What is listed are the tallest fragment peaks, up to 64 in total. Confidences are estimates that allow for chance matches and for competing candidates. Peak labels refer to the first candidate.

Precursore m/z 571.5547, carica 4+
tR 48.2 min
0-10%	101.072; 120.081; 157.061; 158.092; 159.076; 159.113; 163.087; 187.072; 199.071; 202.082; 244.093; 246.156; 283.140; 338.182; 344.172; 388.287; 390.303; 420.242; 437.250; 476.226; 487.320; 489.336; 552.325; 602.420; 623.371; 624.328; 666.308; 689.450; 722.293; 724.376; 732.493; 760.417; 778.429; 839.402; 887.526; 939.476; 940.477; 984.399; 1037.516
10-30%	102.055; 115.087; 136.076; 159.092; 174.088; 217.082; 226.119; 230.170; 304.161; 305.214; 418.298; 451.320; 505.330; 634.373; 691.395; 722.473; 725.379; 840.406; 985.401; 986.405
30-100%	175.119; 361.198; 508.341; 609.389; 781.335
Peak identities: [(101.072, "immonium Q"), (102.055, "immonium E"), (305.214, "tag ion"), (390.303, "a1"), (418.298, "b1"), (451.320, "y1"), (487.320, "b2-H2O"), (505.330, "b2"), (508.341, "y2"), (609.389, "y3"), (634.373, "b3"), (691.395, "b4"), (722.473, "y4"), (760.417, "b5-H2O"), (778.429, "b5")]
Match: [TMTpro]-ISEGSEGEDQPQITGK[TMTpro] (prob. 99%)
Mods: a TMTpro tag on the N-terminus and a TMTpro tag on K16 | Monoisotopic mass: 2282.1887 Da | Cleavages seen: 9 of 15 | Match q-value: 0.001 | Measured neutral mass: 2282.190 Da

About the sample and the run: Source species: Arabidopsis thaliana. The sample: material: seedlings; medium: MS solid medium. The sample was digested using trypsin. Instrument used: Q Exactive HF. Fragmentation used: HCD.